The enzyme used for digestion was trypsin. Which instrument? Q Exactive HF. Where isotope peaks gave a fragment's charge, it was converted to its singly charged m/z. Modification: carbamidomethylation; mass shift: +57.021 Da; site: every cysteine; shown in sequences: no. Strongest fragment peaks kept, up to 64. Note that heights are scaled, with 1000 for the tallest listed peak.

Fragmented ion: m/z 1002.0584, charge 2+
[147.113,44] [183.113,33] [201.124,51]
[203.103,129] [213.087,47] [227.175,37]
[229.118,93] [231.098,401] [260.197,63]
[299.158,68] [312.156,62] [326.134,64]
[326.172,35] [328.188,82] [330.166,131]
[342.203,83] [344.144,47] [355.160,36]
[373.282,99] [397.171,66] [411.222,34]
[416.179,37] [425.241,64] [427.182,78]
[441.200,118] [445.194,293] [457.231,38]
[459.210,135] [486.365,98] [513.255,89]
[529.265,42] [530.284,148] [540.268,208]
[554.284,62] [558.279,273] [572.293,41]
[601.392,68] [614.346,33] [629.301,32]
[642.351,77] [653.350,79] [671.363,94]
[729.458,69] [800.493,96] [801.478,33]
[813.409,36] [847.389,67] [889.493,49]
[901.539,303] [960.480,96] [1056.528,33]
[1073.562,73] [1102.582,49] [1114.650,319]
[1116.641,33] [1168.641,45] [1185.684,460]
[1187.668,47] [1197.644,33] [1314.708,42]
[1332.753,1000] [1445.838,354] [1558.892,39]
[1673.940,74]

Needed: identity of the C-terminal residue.
It is lysine (K).

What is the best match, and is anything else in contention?
1. TEVDLIFANVTAQDILLK | 0.99

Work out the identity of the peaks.
147.113 y(1), 260.197 y(2), 373.282 y(3), 486.365 y(4), 601.392 y(5), 729.458 y(6), 800.493 y(7), 901.539 y(8), 1114.650 y(10), 1185.684 y(11), 1332.753 y(12), 1445.838 y(13), 1673.940 y(15), 231.098 b(2), 330.166 b(3), 445.194 b(4), 558.279 b(5), 671.363 b(6), 1102.582 b(10), 213.087 b(2)-H2O, 312.156 b(3)-H2O, 427.182 b(4)-H2O, 540.268 b(5)-H2O, 653.350 b(6)-H2O, 203.103 a(2), 530.284 a(5), 183.113 int VT-H2O, 201.124 int VT, 227.175 int LI, 229.118 int EV, 326.134 int EVD-H2O, 328.188 int VDL, 342.203 int DLI, 344.144 int EVD, 416.179 int TAQD, 457.231 int EVDL

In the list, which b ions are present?
b2, b3, b4, b5, b6 and b10.

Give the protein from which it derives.
NADH-cytochrome b5 reductase (SMACR_08879, A0A8S9A0G8), residues 205 to 222.

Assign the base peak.
m/z 1332.753 is y(12): the last 12 residues (FANVTAQDILLK), charge 1+.

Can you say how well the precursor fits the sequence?
The deviation from the calculated m/z of 1002.0566 is +1.8 ppm.